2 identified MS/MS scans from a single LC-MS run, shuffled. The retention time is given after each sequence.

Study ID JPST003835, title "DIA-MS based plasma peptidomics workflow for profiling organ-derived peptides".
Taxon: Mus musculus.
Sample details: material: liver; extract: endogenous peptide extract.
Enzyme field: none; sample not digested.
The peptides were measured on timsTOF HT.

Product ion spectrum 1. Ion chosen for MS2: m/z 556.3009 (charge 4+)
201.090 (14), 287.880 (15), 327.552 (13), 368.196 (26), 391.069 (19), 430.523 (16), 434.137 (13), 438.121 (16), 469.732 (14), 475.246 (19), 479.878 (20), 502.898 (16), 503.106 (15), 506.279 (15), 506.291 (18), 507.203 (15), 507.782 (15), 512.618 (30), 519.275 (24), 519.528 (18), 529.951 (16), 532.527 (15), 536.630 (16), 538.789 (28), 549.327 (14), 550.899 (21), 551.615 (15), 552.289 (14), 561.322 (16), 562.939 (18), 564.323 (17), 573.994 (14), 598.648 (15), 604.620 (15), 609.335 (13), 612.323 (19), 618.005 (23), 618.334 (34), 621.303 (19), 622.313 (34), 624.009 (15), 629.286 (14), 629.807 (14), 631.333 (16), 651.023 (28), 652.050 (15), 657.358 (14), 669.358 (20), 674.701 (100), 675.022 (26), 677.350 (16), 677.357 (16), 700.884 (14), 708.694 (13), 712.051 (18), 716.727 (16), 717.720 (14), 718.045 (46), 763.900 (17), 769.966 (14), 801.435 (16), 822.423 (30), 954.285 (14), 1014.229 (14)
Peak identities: y3+ +HYR = 475.246, y4+ +F = 622.313, y5++ +L = 368.196, y6+ +S = 822.423, y8++ +SK = 519.275, y15+++ = 618.005, y16+++ +V = 651.023, y17+++ +A = 674.701, y17++++ = 506.279, y18+++ +E = 717.720, b2+ +AE = 201.090, b13++ = 700.884, b6-H2O+ = 609.335, y15+++ iso1 = 618.334
Assignment: AEAVQKSRTVDSKSLFHYR, probability 99%
Elution time: 13.8 minutes

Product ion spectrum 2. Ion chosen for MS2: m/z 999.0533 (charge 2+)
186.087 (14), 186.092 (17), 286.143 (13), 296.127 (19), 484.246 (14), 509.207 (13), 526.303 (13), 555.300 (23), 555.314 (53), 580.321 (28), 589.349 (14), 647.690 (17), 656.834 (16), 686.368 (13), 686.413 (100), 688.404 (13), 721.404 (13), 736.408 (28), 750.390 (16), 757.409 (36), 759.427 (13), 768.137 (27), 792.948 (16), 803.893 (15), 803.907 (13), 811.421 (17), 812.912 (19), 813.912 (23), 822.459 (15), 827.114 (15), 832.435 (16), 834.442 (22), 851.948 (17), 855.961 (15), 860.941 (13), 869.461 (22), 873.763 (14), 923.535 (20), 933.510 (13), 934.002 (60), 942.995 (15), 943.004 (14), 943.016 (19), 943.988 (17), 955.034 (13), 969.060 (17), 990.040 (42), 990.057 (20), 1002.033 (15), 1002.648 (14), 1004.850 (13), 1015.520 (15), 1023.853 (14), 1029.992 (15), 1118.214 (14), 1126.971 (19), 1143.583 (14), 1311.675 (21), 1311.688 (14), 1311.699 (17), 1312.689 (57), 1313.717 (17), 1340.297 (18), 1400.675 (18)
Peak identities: y5+ = 589.349, y6+ +P = 686.413, y14++ = 736.408, y15++ +L = 792.948, b2+ +AN = 186.087, b5+ +NLL = 526.303, b9+ = 923.535, b11++ +GE = 555.300, b13+ +AM = 1311.688, b16++ +PSE = 812.912, b17++ +L = 869.461, b18++ +K = 933.510, y18-NH3++ = 955.034, b6-NH3+ = 580.321, b16-H2O++ = 803.907, b17-NH3++ = 860.941, prec-H2O++ = 990.040, int. PSELK = 555.314
Assignment: ANNLLAGLRGEAMPSELKL, probability 99%
Elution time: 42.3 minutes